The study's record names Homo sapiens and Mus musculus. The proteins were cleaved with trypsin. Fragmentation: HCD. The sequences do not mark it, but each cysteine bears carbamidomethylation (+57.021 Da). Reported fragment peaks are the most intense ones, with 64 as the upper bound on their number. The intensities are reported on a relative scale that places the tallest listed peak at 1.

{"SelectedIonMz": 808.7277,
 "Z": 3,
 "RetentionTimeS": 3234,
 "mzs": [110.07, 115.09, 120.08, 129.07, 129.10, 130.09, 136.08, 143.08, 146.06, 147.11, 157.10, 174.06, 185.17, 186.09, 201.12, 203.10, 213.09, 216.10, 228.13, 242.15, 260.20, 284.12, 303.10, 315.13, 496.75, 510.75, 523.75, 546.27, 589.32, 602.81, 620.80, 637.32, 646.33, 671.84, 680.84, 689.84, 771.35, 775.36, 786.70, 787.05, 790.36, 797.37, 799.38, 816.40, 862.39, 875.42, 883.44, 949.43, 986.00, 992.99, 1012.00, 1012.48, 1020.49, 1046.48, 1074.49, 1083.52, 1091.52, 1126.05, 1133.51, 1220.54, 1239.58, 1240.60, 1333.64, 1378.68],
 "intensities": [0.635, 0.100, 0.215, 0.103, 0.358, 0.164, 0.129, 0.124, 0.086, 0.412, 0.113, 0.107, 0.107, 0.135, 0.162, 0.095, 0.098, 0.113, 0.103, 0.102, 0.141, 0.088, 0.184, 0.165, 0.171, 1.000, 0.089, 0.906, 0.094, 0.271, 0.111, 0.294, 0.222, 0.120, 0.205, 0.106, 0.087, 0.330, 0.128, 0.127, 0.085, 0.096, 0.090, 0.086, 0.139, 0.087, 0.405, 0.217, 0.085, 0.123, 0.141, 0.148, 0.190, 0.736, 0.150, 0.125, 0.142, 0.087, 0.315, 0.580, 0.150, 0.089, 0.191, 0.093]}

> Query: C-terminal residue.
Lysine, written K.

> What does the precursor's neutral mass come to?
Multiplying (m/z − 1.00728) by 3 gives a neutral mass of 2423.161 Da.

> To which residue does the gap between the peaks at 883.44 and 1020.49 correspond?
Gap 137.05: histidine (H), residue mass 137.06.

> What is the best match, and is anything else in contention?
[Acetyl]-MEVPRLDHALSSPSSPCEEIK - 90%

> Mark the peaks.
147.11: y1
260.20: y2
775.36: y6
862.39: y7
949.43: y8
1046.48: y9
523.75: y9 2+
1133.51: y10
1220.54: y11
1333.64: y12
771.35: y14 2+
1012.00: y18 2+
1126.05: y20 2+
174.06: b1
303.10: b2
883.44: b7
1020.49: b8
510.75: b8 2+
1091.52: b9
546.27: b9 2+
602.81: b10 2+
646.33: b11 2+
1378.68: b12
689.84: b12 2+
129.10: y1-H2O
130.09: y1-NH3
1074.49: b9-NH3
680.84: b12-H2O 2+
816.40: b15-H2O 2+
146.06: a1
201.12: internal LS
110.07: H immonium

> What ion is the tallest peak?
m/z 510.75 is assigned as b8 2+, that is, the first 8 residues (MEVPRLDH), charge 2+.